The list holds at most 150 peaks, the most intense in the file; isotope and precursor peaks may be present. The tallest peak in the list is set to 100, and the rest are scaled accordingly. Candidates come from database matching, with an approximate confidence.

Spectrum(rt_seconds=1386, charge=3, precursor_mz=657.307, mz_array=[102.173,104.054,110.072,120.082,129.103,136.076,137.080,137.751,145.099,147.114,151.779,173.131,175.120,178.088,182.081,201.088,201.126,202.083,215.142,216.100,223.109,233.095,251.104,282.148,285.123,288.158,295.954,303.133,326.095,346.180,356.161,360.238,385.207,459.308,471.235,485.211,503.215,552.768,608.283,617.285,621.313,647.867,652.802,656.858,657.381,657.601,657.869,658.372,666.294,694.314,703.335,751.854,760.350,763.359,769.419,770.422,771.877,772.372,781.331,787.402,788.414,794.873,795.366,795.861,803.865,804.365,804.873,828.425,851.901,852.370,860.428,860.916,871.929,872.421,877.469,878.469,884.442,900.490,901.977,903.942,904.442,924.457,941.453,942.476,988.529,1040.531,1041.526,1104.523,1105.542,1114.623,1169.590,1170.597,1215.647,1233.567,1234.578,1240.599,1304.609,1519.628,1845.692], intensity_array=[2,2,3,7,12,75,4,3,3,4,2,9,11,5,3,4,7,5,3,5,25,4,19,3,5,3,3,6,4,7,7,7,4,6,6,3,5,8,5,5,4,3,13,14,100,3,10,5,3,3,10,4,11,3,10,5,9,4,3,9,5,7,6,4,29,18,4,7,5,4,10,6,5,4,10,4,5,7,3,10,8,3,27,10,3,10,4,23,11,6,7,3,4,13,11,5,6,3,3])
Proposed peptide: YSISNTAEYGDYM(ox)VGKR, confident
Calculated monoisotopic mass: 1968.8887 Da
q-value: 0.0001
Precursor neutral mass: 1968.899 Da
Ion assignments: 175.120 y1, 360.238 y3, 459.308 y4, 769.419 y6, 385.207 y6^2, 884.442 y7, 941.453 y8, 471.235 y8^2, 1104.523 y9, 552.768 y9^2, 1233.567 y10, 617.285 y10^2, 1304.609 y11, 652.802 y11^2, 703.335 y12^2, 760.350 y13^2, 803.865 y14^2, 860.428 y15^2, 903.942 y16^2, 251.104 b2, 1040.531 y9-CH4SO, 608.283 y10-H2O^2, 1240.599 y11-CH4SO, 694.314 y12-H2O^2, 751.854 y13-NH3^2, 794.873 y14-H2O^2, 851.901 y15-NH3^2, 871.929 y16-CH4SO^2, 233.095 b2-H2O, 346.180 b3-H2O, 223.109 a2, 173.131 int(SI-CO), 201.088 int(AE), 201.126 int(SI), 202.083 int(SN), 216.100 int(NT), 285.123 int(SNT-H2O), 288.158 int(SIS), 303.133 int(SNT), 104.054 immonium M, 136.076 immonium Y, 137.080 immonium Y M+1, 770.422 y6 M+1, 804.365 y14^2 M+1, 804.873 y14^2 M+2, 904.442 y16^2 M+1, 1041.526 y9-CH4SO M+1, 1234.578 y10 M+1

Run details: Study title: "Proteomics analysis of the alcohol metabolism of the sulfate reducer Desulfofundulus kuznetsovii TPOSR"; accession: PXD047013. The origin of the sample is Desulfofundulus sp. TPOSR. Sample conditions: strain: TPOSR (DSM 110707); genome: GCF_011393055.1; material: cells; treatment: lactate (20 mM) as electron donor; time: mid-exponential phase. Cleavage enzyme: trypsin. Mass spectrometer Orbitrap Exploris 480, fragmentation HCD.